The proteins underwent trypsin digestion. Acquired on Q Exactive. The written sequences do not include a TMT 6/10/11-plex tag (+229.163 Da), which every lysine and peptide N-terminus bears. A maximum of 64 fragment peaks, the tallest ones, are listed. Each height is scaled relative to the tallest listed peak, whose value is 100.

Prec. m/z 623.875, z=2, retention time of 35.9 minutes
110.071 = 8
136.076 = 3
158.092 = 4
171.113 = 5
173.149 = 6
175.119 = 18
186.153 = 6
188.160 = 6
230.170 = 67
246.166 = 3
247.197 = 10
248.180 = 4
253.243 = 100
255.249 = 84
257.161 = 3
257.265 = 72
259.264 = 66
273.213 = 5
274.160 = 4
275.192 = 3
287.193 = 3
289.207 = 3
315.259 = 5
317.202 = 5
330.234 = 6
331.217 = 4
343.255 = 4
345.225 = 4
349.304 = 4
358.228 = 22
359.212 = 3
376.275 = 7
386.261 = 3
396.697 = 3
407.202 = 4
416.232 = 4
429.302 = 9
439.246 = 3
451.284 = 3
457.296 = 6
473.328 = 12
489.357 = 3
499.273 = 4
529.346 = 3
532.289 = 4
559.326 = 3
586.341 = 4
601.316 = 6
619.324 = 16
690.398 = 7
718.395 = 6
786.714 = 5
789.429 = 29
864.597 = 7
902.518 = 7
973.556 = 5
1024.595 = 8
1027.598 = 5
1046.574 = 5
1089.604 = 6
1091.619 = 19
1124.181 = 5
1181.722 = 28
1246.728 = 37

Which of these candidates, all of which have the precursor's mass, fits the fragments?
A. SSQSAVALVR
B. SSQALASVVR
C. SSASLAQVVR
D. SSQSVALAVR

D, sequence SSQSVALAVR. The matched b and y ions number 7 for A, 5 for B, 3 for C and 11 for D.

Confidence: probable
Explained peaks:
175.12	y1
345.23	y3
529.35	y5
358.23	y7(2+)
317.20	b1
532.29	b3
619.32	b4
718.40	b5
789.43	b6
902.52	b7
973.56	b8
158.09	y1-NH3
257.16	y2-NH3
601.32	b4-H2O
289.21	a1
690.40	a5
1246.73	p
230.17	intact tag